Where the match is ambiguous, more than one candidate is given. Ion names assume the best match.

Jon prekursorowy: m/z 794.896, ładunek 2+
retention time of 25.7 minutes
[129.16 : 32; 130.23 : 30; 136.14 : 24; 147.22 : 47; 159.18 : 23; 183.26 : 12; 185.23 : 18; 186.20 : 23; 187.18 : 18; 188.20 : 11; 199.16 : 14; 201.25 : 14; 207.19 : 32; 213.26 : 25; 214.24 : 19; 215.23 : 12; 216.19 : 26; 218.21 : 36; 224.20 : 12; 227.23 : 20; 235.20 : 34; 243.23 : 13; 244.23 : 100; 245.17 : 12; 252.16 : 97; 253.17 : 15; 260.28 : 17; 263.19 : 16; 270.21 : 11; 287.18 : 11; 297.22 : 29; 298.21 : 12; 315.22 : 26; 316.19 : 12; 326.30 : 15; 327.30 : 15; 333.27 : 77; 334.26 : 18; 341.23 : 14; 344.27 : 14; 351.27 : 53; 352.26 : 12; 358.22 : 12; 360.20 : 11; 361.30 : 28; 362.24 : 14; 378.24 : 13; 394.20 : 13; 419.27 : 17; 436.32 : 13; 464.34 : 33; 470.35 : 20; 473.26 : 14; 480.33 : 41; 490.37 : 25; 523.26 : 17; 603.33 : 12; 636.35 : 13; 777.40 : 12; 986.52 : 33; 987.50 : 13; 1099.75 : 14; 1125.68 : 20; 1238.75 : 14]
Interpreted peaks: y(1) +K 147.22, y(2) +I 260.28, y(3) +T 361.30, y(4) +E 490.37, y(5) +I 603.33, y(9) 1125.68, y(10) +I 1238.75, b(2) +HN 252.16, b(3) +V 351.27, b(4) +I 464.34, b(8) 986.52, y(1)-H2O 129.16, y(2)-NH3 243.23, y(3)-NH3 344.27, b(2)-NH3 235.20, b(3)-H2O 333.27, a(2) 224.20, a(4) 436.32, Y immonium 136.14, b(3) isotope 352.26, b(8) isotope 987.50
Assignment: HNVIYDDEIETIK
How sure: confident
Molecular formula: C70H109N17O25 | Calculated mass: 1587.7781 Da | Bond coverage: 8 of 12 | Protein match: procollagen-proline 4-dioxygenase (LOC408862, A0A7M7M0K9) | Position in protein: 464-476 | Protein's organism: Apis mellifera | Observed mass: 1587.777 Da

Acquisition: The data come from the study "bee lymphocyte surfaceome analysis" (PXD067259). The biological source of the sample is Apis mellifera. Enzyme: trypsin. How were the spectra acquired? On Orbitrap Exploris 240, using HCD. Fragment m/z values are accurate only to about 0.5.